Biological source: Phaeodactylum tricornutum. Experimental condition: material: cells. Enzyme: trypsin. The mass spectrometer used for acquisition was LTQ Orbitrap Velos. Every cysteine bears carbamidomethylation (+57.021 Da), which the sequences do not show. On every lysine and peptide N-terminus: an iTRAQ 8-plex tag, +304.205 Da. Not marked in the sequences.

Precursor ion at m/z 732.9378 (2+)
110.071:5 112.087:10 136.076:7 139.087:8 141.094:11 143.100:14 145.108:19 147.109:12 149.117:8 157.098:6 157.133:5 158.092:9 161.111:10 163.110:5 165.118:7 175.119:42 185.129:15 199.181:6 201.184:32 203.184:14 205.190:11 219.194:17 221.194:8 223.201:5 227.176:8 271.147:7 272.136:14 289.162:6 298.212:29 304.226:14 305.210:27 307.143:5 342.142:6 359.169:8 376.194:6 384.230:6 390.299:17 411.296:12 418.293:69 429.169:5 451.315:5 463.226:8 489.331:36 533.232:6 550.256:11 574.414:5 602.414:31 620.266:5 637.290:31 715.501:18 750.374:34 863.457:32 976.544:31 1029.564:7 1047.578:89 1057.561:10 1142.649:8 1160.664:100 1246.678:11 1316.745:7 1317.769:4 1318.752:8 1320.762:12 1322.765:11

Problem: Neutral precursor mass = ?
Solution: From (m/z − 1.00728) × 2 we get 1463.861 Da.

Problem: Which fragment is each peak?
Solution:
112.087  immonium R-NH3
157.133  int(AL-CO)
158.092  y1-NH3
175.119  y1
185.129  int(AL)
199.181  int(LL-CO)
227.176  int(LL)
272.136  y2-NH3
289.162  y2
298.212  int(ALL)
305.210  cleaved tag
359.169  y3-NH3
376.194  y3
390.299  a1
411.296  int(ALLL)
418.293  b1
463.226  y4
489.331  b2
533.232  y5-NH3
550.256  y5
602.414  b3
620.266  y6-NH3
637.290  y6
715.501  b4
750.374  y7
863.457  y8
976.544  y9
1029.564  y10-H2O
1047.578  y10

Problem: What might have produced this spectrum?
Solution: IALLLSSSSNR (very high, 99%)